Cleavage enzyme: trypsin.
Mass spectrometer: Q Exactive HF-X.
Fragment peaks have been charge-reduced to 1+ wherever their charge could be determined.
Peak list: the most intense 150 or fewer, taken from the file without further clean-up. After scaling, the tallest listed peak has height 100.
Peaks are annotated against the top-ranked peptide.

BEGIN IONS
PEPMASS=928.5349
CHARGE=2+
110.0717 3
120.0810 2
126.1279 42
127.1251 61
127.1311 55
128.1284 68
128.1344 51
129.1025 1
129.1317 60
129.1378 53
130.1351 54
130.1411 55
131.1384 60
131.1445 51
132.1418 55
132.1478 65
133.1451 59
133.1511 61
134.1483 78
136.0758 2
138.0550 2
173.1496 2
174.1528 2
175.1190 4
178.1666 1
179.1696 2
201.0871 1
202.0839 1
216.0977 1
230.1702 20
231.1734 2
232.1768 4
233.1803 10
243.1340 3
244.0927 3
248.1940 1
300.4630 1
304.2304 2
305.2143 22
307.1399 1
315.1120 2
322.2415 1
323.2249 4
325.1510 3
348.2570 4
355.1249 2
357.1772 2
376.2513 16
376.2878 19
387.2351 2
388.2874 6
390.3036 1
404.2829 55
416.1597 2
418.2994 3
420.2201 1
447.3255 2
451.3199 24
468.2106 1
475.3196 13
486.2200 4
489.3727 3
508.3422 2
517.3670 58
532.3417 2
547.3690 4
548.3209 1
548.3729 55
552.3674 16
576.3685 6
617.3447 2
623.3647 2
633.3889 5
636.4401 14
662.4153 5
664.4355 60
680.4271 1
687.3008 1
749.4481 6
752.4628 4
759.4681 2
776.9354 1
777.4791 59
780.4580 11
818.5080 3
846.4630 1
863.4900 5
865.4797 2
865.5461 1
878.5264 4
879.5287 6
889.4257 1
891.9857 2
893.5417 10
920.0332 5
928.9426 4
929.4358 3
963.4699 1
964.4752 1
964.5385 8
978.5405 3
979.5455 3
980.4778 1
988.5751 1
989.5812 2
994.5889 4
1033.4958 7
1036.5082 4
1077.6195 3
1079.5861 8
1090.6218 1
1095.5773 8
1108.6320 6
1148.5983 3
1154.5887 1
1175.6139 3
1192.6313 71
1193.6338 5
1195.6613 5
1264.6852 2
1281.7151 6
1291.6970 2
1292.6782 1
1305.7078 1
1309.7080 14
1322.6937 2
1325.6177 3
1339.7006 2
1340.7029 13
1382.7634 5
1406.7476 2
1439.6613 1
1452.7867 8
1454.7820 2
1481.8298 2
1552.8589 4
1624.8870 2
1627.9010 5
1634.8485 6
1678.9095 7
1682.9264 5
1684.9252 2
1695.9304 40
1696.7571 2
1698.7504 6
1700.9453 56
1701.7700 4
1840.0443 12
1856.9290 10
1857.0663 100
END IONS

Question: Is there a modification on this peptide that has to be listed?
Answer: Yes, modified as follows: a TMTpro tag on the N-terminus, carbamidomethylation on C6 and a TMTpro tag on K11.

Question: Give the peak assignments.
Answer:
451.32  y1
552.37  y2
680.43  y3
777.48  y4
878.53  y5
1095.58  y7
1192.63  y8
1339.70  y9
1452.79  y10
404.28  b1
517.37  b2
664.44  b3
818.51  b5
978.54  b6
1079.59  b7
662.42  y3-H2O
759.47  y4-H2O
1175.61  y8-NH3
376.29  a1
489.37  a2
636.44  a3
315.11  int. PGC[Carbamidomethyl]
416.16  int. PGC[Carbamidomethyl]T
120.08  Imm-F
305.21  intact tag
126.13  tag reporter
127.13  tag reporter
127.13  tag reporter
128.13  tag reporter
128.13  tag reporter
129.13  tag reporter
129.14  tag reporter
130.14  tag reporter
130.14  tag reporter
131.14  tag reporter
131.14  tag reporter
132.14  tag reporter
132.15  tag reporter
133.15  tag reporter
133.15  tag reporter
134.15  tag reporter
1193.63  y8 isotope

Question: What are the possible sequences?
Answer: [TMTpro]-VLFPGC[Carbamidomethyl]TPQTK[TMTpro] - confident

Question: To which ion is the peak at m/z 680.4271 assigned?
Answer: Peak m/z 680.4271 -> y3: the last 3 residues (QTK), charge 1+.

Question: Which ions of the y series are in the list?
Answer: y1, y2, y3, y4, y5, y7, y8, y9 and y10.

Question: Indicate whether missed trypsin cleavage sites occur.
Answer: None.

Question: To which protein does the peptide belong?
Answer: Microtubule-associated protein 1B (LOC103060896, A0A9F2R509), residues 325 to 335.